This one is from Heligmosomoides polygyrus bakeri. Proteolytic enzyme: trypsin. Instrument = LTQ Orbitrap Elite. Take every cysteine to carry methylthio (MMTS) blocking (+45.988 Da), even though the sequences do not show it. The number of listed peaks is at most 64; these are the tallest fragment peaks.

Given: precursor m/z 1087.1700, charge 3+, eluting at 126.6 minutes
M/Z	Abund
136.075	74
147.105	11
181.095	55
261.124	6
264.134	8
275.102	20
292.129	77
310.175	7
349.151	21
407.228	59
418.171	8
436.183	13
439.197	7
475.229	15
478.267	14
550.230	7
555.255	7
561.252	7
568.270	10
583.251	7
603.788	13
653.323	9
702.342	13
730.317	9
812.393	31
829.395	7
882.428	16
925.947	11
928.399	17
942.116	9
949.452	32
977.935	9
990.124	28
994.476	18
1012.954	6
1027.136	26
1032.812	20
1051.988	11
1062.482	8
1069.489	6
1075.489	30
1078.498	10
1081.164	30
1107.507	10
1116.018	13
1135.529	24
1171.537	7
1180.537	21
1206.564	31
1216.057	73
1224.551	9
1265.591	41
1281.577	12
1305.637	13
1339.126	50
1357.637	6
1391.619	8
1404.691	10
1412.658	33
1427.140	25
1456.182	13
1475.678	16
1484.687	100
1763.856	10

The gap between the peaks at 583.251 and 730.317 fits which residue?
Taking the difference yields 147.066, in agreement with phenylalanine (F), residue mass 147.068.

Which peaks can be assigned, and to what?
136.075 [imm(Y)]; 261.124 [internal PY]; 264.134 [a2]; 275.102 [b2-NH3]; 292.129 [b2]; 310.175 [y2]; 349.151 [b3]; 407.228 [y3]; 418.171 [b4-H2O]; 436.183 [b4]; 439.197 [internal GSFF]; 475.229 [y8++]; 478.267 [y4]; 555.255 [a5]; 568.270 [y9++]; 583.251 [b5]; 603.788 [y10++]; 653.323 [y11++]; 730.317 [b6]; 812.393 [y7]; 829.395 [b7]; 882.428 [y15++]; 925.947 [y16++]; 928.399 [b16++]; 949.452 [y8]; 977.935 [b17++]; 990.124 [y26+++]; 994.476 [y17++]; 1032.812 [y27+++]; 1051.988 [y18++]; 1081.164 [precursor-H2O+++]; 1107.507 [y19-NH3++]; 1116.018 [y19++]; 1135.529 [y9]; 1171.537 [y20-H2O++]; 1180.537 [y20++]; 1206.564 [y10]; 1216.057 [y21++]; 1224.551 [b21++]; 1265.591 [y22++]; 1305.637 [y11]; 1339.126 [y23++]; 1391.619 [b24++]; 1412.658 [y24++]; 1427.140 [b25++]; 1456.182 [y25++]; 1484.687 [y26++]; 1763.856 [y15]

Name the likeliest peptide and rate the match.
YQGSFFVAEQDHSPFDVVAWHGNYAPYK
Estimated probability: 99%
Lower-ranked matches: -